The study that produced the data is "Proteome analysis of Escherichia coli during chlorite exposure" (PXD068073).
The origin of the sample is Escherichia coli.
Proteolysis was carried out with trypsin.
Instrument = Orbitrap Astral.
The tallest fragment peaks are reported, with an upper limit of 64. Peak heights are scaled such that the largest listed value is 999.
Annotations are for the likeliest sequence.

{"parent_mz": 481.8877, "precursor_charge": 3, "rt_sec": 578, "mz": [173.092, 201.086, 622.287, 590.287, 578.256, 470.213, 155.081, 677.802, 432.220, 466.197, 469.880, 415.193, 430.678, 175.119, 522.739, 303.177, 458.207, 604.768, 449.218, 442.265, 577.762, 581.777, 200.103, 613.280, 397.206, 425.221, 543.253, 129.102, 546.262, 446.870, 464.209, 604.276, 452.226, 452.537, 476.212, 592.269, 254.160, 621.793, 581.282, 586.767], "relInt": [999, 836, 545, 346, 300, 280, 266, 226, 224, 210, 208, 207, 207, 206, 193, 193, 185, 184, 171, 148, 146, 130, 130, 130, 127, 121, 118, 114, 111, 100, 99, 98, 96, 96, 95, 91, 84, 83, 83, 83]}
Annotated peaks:
175.12,y1 +R
303.18,y2 +Q
432.22,y3 +E
430.68,y6++ +KM(+15.99)E(+23.96)
466.20,y7++ +A
522.74,y8++ +I
586.77,y9++ +Q
622.29,y10++ +A
458.21,y11+++ +E
201.09,b2 +AE
415.19,y3-NH3
577.76,y9-H2O++
578.26,y9-NH3++
590.29,y10-CH4SO++
613.28,y10-H2O++
677.80,y11-H2O++
173.09,a2
476.21,prec-NH3+++
200.10,int(AQ)
Sequence: AEAQIAKM(+15.99)EEQR with an aluminium ion in place of three protons (+23.958 Da); the site is not settled 0.90
Protein: Periplasmic chaperone Spy (spy, Q8XDZ4)